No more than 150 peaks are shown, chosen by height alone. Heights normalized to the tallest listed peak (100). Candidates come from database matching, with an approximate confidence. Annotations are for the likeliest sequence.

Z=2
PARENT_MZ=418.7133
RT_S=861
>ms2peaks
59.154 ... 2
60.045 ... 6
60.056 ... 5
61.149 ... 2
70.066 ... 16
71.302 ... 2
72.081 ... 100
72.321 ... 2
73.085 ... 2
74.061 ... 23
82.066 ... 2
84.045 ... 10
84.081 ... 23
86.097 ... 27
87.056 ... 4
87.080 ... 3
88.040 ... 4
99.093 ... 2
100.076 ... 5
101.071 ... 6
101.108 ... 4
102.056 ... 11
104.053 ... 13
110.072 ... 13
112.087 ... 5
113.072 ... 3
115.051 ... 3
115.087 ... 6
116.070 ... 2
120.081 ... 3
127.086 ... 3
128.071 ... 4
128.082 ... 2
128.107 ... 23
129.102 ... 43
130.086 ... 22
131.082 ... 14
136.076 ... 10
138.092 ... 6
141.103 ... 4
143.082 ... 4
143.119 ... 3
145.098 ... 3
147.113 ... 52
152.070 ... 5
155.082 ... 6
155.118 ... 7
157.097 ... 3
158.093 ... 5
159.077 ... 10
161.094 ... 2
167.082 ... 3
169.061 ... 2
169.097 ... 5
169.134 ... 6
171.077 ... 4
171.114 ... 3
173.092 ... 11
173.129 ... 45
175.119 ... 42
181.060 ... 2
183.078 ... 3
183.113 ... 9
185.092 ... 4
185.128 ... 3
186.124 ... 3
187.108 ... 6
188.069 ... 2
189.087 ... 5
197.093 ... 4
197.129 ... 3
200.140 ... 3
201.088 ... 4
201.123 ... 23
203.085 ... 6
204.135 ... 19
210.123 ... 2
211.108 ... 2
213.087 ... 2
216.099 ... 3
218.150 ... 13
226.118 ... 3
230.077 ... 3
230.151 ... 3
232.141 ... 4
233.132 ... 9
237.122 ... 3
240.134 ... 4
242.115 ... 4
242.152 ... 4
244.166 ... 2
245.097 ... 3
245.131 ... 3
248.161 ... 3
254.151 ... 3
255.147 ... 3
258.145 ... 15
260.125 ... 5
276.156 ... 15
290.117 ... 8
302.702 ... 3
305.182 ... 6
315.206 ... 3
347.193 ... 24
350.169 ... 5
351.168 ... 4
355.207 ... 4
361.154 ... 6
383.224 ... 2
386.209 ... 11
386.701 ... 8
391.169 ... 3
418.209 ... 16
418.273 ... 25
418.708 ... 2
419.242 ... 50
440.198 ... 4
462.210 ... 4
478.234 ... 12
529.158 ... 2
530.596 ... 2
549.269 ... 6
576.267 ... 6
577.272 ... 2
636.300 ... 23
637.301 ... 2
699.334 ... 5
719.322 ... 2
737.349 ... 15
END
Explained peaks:
imm S 60.045
imm V 72.081
imm V 13C 73.085
imm T 74.061
imm E-H2O 84.045
imm K-NH3 84.081
imm K 101.108
imm E 102.056
imm M 104.053
y(1)-H2O+ 129.102
y(1)-NH3+ 130.086
y(1)+ 147.113
a(2)+ 173.129
b(2)-H2O+ 183.113
b(2)+ 201.123
internal-TSA-H2O 242.115
y(2)-H2O+ 258.145
internal-TSA 260.125
y(2)+ 276.156
internal-SAM 290.117
y(3)+ 347.193
internal-SAMA 361.154
y(4)+ 478.234
y(5)+ 549.269
y(6)+ 636.300
y(6)+ 13C 637.301
y(7)+ 737.349
Possible sequences:
1) VTSAMAEK - high
Elemental formula: C34H61N9O13S
Theoretical neutral mass: 835.4110 Da
Intensity explained: 46%
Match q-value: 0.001
Source protein: SURF6 homolog gldi-11 (gldi-11, Q23525)

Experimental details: The study covers Caenorhabditis elegans and Homo sapiens. Protein digestion was performed with trypsin. The measurements used Q Exactive HF as the mass spectrometer and HCD for fragmentation.